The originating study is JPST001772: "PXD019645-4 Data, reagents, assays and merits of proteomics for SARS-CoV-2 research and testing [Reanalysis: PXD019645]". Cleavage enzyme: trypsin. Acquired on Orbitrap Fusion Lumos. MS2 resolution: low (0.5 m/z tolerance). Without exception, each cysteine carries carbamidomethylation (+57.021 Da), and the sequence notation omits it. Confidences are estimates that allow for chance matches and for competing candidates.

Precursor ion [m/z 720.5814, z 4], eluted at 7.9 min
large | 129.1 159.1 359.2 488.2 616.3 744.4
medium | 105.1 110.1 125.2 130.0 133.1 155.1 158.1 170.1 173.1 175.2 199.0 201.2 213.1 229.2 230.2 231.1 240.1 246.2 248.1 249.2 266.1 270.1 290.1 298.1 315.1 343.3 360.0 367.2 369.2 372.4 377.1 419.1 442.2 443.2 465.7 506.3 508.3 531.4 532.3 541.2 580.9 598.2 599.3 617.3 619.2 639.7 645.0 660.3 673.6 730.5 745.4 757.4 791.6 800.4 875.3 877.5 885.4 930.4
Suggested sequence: LSCEELEHQHQQEADDWKQELAR, 99%
Modifications: only the fixed ones; Molecular formula: C120H183N37O44S; Theoretical neutral mass: 2878.2940 Da; Intensity explained: 47%; Bonds covered: 10 of 22; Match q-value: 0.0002; Order not shown by the fragments: L1-E5, L6-Q9, H10-A14
Annotated peaks:
* 175.2 = y1
* 246.2 = y2
* 359.2 = y3
* 488.2 = y4
* 616.3 = y5
* 744.4 = y6
* 930.4 = y7
* 465.7 = y7++
* 580.9 = y9++
* 877.5 = y14++
* 619.2 = b5
* 158.1 = y1-NH3
* 599.3 = y5-NH3
* 173.1 = a2
* 110.1 = imm(H)
* 159.1 = imm(W)
* 360.0 = y3 isotope
* 617.3 = y5 isotope
* 745.4 = y6 isotope